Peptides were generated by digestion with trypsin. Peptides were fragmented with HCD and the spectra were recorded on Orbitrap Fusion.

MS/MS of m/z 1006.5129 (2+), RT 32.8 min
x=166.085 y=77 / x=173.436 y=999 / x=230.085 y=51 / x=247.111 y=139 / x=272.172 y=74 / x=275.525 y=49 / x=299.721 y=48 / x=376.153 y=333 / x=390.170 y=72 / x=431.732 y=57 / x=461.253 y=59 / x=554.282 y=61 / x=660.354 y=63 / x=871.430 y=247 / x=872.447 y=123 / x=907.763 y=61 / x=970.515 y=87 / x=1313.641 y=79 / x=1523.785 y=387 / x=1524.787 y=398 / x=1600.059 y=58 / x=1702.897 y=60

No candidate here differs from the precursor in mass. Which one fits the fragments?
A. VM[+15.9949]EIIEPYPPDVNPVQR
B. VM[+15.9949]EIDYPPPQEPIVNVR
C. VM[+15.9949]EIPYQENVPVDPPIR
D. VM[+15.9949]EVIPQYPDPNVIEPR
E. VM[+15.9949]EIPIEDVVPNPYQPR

The answer is VM[+15.9949]EIPIEDVVPNPYQPR, option E. Matching the b and y ions to the spectrum gives 3 for A, 3 for B, 3 for C, 3 for D and 8 for E.

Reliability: 99%
Explained peaks: 272.17 (y2 +PR), 660.35 (y5 +PYQ), 871.43 (y7 +PN), 970.52 (y8 +V), 1313.64 (y11 +EDV), 1523.79 (y13 +PI), 247.11 (b2 +VM[+15.9949]), 376.15 (b3 +E), 390.17 (internal M[+15.9949]EI), 554.28 (internal PIEDV), 1524.79 (y13 isotope)